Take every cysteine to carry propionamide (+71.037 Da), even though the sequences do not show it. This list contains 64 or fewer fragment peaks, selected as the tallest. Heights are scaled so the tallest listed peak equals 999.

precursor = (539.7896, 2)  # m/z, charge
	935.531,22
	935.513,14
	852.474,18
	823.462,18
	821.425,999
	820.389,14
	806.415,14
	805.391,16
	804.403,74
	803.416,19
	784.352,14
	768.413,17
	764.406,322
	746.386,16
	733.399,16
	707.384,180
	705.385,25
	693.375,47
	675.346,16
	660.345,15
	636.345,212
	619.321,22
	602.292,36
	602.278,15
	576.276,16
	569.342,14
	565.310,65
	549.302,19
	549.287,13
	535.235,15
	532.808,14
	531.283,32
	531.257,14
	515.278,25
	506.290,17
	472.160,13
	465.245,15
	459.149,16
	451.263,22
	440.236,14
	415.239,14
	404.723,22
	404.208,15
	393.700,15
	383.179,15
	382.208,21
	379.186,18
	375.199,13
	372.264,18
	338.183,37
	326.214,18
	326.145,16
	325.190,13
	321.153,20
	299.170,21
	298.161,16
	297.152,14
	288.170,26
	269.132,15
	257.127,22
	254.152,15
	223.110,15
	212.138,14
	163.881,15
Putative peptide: SGIGGAANLYR
Certainty: near certain
PTMs: none
Elemental formula: C46H75N15O15
Precursor error: +7.4 ppm
Bond coverage: 7 of 10
Source protein: Brefeldin A-inhibited guanine nucleotide-exchange protein 3 (ARFGEF3, Q5TH69)
Position in protein: 1798-1808
Species: Homo sapiens
Termini: one end was not made by the enzyme
Order not fixed by the main ion series: S1-I3, Y10-R11
Interpreted peaks: 257.13 -> AAN internal, 297.15 -> b4-H2O, 299.17 -> ANL internal, 321.15 -> y2-NH3, 338.18 -> y2, 451.26 -> y3, 565.31 -> y4, 619.32 -> y5-NH3, 636.35 -> y5, 707.38 -> y6, 764.41 -> y7, 804.40 -> y8-NH3, 821.43 -> y8

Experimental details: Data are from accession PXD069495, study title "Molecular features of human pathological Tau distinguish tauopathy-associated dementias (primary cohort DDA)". Species sampled: Homo sapiens. Sample conditions: material: cerebral cortex; clinical group: Alzheimer disease; extract: sarkosyl-insoluble fraction. Enzyme: trypsin. Recorded on timsTOF Pro.